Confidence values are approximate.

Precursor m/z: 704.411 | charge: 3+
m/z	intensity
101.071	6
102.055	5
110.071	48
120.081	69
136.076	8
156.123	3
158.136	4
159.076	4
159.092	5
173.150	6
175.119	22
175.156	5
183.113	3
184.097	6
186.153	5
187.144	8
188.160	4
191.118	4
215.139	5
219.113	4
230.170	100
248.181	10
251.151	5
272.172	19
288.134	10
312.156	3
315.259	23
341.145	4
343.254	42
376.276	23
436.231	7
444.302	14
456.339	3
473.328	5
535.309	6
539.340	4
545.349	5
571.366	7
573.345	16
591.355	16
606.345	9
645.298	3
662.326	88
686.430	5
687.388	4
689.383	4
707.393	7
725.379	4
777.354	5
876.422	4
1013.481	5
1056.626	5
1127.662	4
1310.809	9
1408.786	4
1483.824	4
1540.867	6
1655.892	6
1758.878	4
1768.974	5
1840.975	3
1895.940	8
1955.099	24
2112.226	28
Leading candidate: [TMT6plex]-ILN[Deamidated]DDTALK[TMT6plex]EYK[TMT6plex] (confident)
PTMs: a TMT 6/10/11-plex tag on the N-terminus, deamidation on N3, a TMT 6/10/11-plex tag on K9 and a TMT 6/10/11-plex tag on K12 | Formula: C87[13C]12H162N17[15N]3O29 | Intensity explained: 30% | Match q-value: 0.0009 | Protein's organism: Homo sapiens | Residues the ladder does not order: T6-E10
Peak labels: y1 at 376.276, y2 at 539.340, y7 at 1310.809, y9 at 1540.867, y10 at 1655.892, y11 at 1768.974, b1 at 343.254, b2 at 456.339, b3 at 571.366, a1 at 315.259, E immonium at 102.055, Y immonium at 136.076, cleaved tag at 230.170

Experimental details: The specimen is from Homo sapiens. Experimental condition: material: esophageal biopsy; multiplexed: Barrett's esophagus, paired adjacent normal and non-Barrett's control biopsies. The protein sample was treated with trypsin for digestion. Spectrometer: Q Exactive HF-X. Fragment peaks have been charge-reduced to 1+ wherever their charge could be determined.